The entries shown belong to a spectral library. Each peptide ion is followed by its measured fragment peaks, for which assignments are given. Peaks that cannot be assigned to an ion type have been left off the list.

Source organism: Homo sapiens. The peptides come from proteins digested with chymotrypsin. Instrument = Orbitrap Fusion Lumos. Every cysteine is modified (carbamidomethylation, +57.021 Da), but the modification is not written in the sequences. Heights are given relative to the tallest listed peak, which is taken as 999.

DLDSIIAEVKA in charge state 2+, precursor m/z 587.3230
102.054=92 = imm(E)
201.124=999 = a(2)
218.150=143 = y(2)
229.119=369 = b(2)
314.207=137 = internal SII
317.217=115 = y(3)
344.146=73 = b(3)
413.169=130 = b(4)-H2O
500.271=105 = y(5)-NH3
517.300=148 = y(5)
630.386=245 = y(6)
743.468=71 = y(7)
830.503=122 = y(8)
945.525=218 = y(9)
Probability: 99%